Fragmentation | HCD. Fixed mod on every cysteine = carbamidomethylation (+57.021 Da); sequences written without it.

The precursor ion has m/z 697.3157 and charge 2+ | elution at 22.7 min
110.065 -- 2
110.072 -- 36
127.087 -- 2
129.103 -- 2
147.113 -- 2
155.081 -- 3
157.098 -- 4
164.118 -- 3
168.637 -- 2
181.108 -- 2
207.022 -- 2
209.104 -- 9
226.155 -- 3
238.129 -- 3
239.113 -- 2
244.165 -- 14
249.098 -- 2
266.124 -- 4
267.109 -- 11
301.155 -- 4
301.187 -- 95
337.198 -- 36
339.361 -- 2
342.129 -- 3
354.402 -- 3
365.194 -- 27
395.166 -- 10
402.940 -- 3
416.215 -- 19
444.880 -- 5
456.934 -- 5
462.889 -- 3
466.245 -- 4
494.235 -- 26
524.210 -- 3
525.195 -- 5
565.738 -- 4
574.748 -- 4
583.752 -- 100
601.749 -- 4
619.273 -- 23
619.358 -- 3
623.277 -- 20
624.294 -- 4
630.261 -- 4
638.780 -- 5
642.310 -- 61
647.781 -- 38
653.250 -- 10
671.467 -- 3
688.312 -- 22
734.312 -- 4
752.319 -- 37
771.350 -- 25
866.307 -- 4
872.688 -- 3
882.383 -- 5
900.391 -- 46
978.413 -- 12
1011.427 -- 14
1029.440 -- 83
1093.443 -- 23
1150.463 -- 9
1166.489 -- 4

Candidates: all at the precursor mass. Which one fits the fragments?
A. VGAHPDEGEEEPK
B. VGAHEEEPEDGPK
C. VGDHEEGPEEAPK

VGAHEEEPEDGPK, candidate B. Matches (b and y ions) = 11 for A, 20 for B and 6 for C.

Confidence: confident
Explained peaks:
y1 147.113
y2 244.165
y3 301.187
y4 416.215
y6 642.310
y7 771.350
y8 900.391
y9 1029.440
y10 1166.489
y10++ 583.752
y11++ 619.273
y12++ 647.781
b2 157.098
b4 365.194
b5 494.235
b6 623.277
b7 752.319
b9 978.413
b10 1093.443
b11 1150.463
y2-H2O 226.155
y6-H2O 624.294
y8-H2O 882.383
y9-H2O 1011.427
y10-H2O++ 574.748
y12-H2O++ 638.780
b7-H2O 734.312
a2 129.103
a4 337.198
p-H2O++ 688.312
int. GP-CO 127.087
int. GP 155.081
int. AH-CO 181.108
int. AH 209.104
int. HE-CO 239.113
int. HE-H2O 249.098
int. GAH 266.124
int. HE 267.109
int. PED 342.129
int. GAHE 395.166
int. HEEE 525.195
imm H 110.072